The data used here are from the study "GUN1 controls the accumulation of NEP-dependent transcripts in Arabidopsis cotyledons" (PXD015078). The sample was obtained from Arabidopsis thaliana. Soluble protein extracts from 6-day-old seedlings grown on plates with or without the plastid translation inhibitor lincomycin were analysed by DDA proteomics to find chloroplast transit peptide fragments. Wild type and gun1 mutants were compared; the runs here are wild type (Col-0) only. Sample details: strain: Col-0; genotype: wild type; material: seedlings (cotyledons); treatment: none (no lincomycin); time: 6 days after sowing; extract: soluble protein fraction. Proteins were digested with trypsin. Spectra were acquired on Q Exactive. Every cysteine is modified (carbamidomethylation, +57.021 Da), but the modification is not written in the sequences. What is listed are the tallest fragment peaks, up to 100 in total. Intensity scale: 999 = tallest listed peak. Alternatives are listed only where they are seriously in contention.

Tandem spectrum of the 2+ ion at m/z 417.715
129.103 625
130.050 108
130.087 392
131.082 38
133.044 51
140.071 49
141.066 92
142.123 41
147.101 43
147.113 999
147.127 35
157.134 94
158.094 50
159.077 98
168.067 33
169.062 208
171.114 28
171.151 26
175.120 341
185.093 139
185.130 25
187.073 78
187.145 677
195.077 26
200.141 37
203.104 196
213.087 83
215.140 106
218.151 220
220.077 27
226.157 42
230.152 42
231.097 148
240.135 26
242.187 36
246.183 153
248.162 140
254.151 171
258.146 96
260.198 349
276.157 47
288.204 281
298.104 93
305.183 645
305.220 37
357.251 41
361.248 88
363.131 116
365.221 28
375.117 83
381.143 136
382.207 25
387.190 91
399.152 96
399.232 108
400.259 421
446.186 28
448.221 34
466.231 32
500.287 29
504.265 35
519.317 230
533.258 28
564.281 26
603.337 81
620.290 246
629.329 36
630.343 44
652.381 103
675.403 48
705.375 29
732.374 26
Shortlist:
* EGETISAK (almost certain)
Modified residues: none; Elemental formula: C34H59N9O15; Explained intensity: 44%; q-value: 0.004; Precursor neutral mass: 833.415 Da
Matched peaks: 147.113 y1+, 218.151 y2+, 305.183 y3+, 519.317 y5+, 705.375 y7+, 187.073 b2+, 129.103 y1-H2O+, 130.087 y1-NH3+, 200.141 y2-H2O+, 400.259 y4-H2O+, 630.343 y6-H2O+, 169.062 b2-H2O+, 298.104 b3-H2O+, 399.152 b4-H2O+, 159.077 a2+